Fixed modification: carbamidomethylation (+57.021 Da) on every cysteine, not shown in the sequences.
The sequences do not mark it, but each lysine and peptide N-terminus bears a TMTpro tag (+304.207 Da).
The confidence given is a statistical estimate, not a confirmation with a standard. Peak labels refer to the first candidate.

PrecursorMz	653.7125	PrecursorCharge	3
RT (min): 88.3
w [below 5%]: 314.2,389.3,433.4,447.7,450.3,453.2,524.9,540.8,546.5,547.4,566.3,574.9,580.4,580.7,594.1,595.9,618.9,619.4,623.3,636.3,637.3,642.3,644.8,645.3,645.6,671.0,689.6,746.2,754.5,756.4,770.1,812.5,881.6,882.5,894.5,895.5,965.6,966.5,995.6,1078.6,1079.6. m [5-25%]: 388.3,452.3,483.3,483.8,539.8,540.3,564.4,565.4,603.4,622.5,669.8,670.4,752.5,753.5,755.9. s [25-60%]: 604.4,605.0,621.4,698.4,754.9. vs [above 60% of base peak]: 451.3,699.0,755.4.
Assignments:
y1 451.3
y2 564.4
y3 621.4
y4 752.5
y5 881.6
b2 580.4
b6 894.5
b7 965.6
b7++ 483.3
b8 1078.6
b8++ 540.3
b9++ 604.4
b10++ 669.8
b11++ 698.4
b12++ 754.9
y3-H2O 603.4
y1 iso1 452.3
y2 iso1 565.4
y3 iso1 622.5
y4 iso1 753.5
y5 iso1 882.5
b6 iso1 895.5
b7 iso1 966.5
Peptide candidates:
  QFASGVALEMGLK, high, 99%
PTMs: only the fixed ones
Bond coverage: 8 of 12
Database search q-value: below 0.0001
Organism: Streptomyces formicae
Precursor neutral mass: 1958.116 Da
Residues whose order the peaks leave open: Q1-F2, A3-V6

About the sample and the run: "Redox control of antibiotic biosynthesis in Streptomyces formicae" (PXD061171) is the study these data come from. Sample: Streptomyces formicae. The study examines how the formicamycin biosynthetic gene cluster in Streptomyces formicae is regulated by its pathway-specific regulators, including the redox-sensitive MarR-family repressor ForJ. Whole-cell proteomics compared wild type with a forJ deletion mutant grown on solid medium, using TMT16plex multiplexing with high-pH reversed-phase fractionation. Sample details: material: whole-cell biomass; medium: SFM agar; time: 5 days growth. Protease used: trypsin. How were the spectra acquired? On Orbitrap Eclipse, using CID. Low-resolution MS/MS; allow 0.5 m/z on fragment masses.